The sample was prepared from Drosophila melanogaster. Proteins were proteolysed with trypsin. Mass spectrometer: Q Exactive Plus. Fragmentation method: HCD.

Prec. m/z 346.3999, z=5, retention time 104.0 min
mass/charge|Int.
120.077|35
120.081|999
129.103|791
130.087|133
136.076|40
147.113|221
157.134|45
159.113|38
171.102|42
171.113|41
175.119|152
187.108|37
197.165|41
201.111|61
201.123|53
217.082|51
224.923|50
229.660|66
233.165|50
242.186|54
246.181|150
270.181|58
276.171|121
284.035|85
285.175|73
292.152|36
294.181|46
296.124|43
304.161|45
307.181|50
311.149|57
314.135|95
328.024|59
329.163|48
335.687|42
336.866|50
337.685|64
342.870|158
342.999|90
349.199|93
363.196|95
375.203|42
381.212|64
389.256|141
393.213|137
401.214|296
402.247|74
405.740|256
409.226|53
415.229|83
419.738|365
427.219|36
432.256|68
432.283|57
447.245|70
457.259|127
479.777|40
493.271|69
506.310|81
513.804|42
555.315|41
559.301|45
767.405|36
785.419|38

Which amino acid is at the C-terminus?
Lysine [K].

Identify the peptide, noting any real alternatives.
FKLPTDLKTDHSVVK (confidence 99%)

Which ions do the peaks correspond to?
immonium F = 120.081, y1-18 = 129.103, y1-17 = 130.087, y1 = 147.113, y2 = 246.181, b2 = 276.171, y5^2 = 285.175, b5^2 = 294.181, int. PTD-18 = 296.124, int. PTD = 314.135, y9^3 = 342.870, y10^3 = 381.212, b3 = 389.256, y7^2 = 393.213, int. LPTD = 427.219, y4 = 432.283, y12^3 = 447.245, y8^2 = 457.259, y9^2 = 513.804, int. PTDLK = 555.315, y7-18 = 767.405, y7 = 785.419

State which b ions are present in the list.
b2, b3 and b5.

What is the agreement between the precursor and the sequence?
Error +0.8 ppm vs. calculated m/z 346.3996.

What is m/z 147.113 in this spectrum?
m/z: 147.113 | Ion: y1 | Description: the last residue (K), charge 1+